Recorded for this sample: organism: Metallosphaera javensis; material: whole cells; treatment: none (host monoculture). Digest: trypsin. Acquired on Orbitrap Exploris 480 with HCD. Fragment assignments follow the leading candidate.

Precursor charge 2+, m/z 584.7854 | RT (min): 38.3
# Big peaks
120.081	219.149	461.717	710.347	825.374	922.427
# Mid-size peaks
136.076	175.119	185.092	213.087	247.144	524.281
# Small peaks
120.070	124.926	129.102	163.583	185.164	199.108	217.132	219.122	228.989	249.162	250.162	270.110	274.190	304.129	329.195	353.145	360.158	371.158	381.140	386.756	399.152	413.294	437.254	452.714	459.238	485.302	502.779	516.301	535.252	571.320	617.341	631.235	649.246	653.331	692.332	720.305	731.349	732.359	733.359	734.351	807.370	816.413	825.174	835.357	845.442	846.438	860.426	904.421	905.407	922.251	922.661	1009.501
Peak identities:
- y1, 175.119
- y2, 274.190
- y3, 437.254
- y4, 524.281
- y5, 653.331
- y6, 710.347
- y7, 825.374
- y8, 922.427
- y8^2+, 461.717
- y9^2+, 535.252
- b2, 247.144
- y6-18, 692.332
- y7-18, 807.370
- y8-18, 904.421
- y8-17, 905.407
- y8-18^2+, 452.714
- a2, 219.149
- PD-28 internal, 185.092
- PD internal, 213.087
- PDG internal, 270.110
- FPD internal, 360.158
- PDGE internal, 399.152
- PDGESY internal, 649.246
- imm. F, 120.081
- imm. Y, 136.076
Best match: VFPDGESYVR (99%)
Mods: none
Chemical formula: C53H77N13O17
Calculated mass: 1167.5560 Da
Precursor mass error: +0.2 ppm
Share of listed intensity explained: 84%
Bonds covered: 9 of 9
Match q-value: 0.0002
Neutral mass: 1167.556 Da
Stretches of unproven order: none